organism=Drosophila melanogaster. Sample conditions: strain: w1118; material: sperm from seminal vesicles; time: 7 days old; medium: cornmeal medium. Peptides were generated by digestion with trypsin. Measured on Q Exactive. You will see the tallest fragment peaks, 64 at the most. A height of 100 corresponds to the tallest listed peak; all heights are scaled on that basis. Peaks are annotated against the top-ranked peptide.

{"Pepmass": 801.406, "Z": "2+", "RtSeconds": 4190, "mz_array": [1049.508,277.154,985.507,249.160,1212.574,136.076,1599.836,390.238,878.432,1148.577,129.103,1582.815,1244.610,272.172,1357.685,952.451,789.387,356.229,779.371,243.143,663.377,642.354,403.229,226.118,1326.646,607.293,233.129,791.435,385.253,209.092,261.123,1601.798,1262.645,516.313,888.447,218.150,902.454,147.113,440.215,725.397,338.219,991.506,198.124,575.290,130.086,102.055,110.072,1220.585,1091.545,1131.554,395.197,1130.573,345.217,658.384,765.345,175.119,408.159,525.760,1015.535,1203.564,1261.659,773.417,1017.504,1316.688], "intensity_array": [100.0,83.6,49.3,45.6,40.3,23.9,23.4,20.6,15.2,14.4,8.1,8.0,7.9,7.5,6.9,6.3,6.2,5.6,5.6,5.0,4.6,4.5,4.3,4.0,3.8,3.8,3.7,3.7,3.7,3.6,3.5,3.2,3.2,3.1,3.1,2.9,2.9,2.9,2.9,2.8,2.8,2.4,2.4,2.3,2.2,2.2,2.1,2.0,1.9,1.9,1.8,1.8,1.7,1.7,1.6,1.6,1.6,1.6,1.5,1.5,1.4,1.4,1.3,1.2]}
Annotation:
| m/z | ion |
|---|---|
| 102.055 | immonium E |
| 136.076 | immonium Y |
| 175.119 | y1 |
| 233.129 | YP-CO internal |
| 249.160 | a2 |
| 261.123 | YP internal |
| 272.172 | y2 |
| 277.154 | b2 |
| 385.253 | y3 |
| 390.238 | b3 |
| 395.197 | y6++ |
| 408.159 | PYM[+15.9949] internal |
| 440.215 | YIY internal |
| 642.354 | y5 |
| 725.397 | y6-CH4SO |
| 789.387 | y6 |
| 952.451 | y7 |
| 985.507 | y8-CH4SO |
| 1049.508 | y8 |
| 1148.577 | y9-CH4SO |
| 1212.574 | y9 |
| 1261.659 | y10-CH4SO |
| 1601.798 | precursor |
Peptide candidates:
#1 LYIYPYM[+15.9949]QELPR | almost certain
Modified residues: oxidation on M7
Formula: C76H112N16O20S
Share of listed intensity explained: 72%
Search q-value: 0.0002
From protein: Dynein, axonemal, heavy chain 3, isoform D (Dnah3, Q9VZ77)
Residues: 734-745
Precursor neutral mass: 1600.797 Da
Probable co-eluting peptide: NKLNDLEDALQQAK (2+, m/z 800.42): y1 147.113, y2 218.150, b2 243.143, b3 356.229, y6 658.384, y7 773.417, y8 902.454, y9 1015.535, y10 1130.573, y11 1244.610, y12 1357.685